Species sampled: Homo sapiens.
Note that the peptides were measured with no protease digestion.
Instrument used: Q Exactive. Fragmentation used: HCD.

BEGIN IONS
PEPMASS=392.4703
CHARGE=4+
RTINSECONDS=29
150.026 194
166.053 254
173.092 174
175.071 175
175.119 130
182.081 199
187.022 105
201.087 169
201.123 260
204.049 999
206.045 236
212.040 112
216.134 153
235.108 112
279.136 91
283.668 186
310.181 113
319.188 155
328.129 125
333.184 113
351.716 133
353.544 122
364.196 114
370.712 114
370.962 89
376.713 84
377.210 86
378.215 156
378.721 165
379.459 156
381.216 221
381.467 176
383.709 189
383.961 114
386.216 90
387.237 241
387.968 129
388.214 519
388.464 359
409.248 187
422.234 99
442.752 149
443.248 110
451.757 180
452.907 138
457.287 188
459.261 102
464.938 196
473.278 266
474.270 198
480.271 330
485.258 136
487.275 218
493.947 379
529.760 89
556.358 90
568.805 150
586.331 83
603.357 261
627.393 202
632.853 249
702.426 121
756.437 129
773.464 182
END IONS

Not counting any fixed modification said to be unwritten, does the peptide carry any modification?
No reportable modification.

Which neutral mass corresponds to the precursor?
M = (m/z − 1.00728) × 4 = 1565.852 Da.

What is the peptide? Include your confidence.
- SSKKYAEAVTRAKQ (prob. 99%)

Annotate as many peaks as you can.
m/z 175.071: b2
m/z 216.134: b4++
m/z 333.184: b6++
m/z 351.716: y6++
m/z 370.712: y13++++
m/z 370.962: y13++++ isotope
m/z 378.721: y7-NH3++
m/z 387.237: y7++
m/z 387.968: prec-H2O++++
m/z 388.214: prec-NH3++++
m/z 388.464: prec-NH3++++ isotope
m/z 422.234: y11+++
m/z 442.752: y8-H2O++
m/z 451.757: y8++
m/z 457.287: internal TRAK
m/z 464.938: y12+++
m/z 474.270: b13+++
m/z 487.275: y9++
m/z 493.947: y13+++
m/z 568.805: y10++
m/z 586.331: y5-NH3
m/z 603.357: y5
m/z 632.853: y11++
m/z 702.426: y6
m/z 756.437: y7-NH3
m/z 773.464: y7